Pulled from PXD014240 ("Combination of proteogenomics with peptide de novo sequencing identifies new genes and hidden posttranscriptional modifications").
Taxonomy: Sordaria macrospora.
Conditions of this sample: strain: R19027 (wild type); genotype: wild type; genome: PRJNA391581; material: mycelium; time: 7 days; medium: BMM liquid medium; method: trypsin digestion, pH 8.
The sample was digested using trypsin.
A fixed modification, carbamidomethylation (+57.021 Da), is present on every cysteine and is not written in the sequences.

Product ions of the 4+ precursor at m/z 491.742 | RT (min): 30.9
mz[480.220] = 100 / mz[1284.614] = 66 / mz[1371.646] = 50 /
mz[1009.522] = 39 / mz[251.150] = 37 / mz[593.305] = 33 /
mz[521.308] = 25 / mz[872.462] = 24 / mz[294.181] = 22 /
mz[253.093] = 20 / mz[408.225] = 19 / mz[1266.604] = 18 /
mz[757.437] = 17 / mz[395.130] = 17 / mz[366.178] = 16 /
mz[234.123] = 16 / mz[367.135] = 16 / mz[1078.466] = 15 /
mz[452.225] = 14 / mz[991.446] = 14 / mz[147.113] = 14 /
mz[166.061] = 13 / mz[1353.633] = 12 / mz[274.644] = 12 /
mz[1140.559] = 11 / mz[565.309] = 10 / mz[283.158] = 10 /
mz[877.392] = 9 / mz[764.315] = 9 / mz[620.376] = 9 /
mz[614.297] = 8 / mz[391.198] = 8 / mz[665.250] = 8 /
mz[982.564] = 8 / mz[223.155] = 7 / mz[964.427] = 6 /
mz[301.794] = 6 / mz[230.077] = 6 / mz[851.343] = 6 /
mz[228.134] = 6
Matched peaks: {"y1": 147.113, "a2": 223.155, "int. NL": 228.134, "int. DN": 230.077, "b2": 251.150, "int. HD": 253.093, "y2": 294.181, "b3": 366.178, "int. HDN": 367.135, "y3-NH3": 391.198, "y3": 408.225, "a4": 452.225, "b4": 480.220, "y4": 521.308, "a5": 565.309, "b5": 593.305, "y10²⁺": 614.297, "y5": 620.376, "y6": 757.437, "y7": 872.462, "y8": 1009.522, "y9": 1140.559, "y11-H2O": 1266.604, "y11": 1284.614, "y12-H2O": 1353.633, "y12": 1371.646}
Call: IHDNLSGSMHDHVLNFK (confident)
Mods: none
Elemental formula: C85H130N26O26S
Theoretical neutral mass: 1962.9370 Da
Protein: Amine oxidase (SMACR_05665, A0A8S8ZLH3)
Residues: 565-581
Taxon: Sordaria macrospora
Stretches of unproven order: I1-H2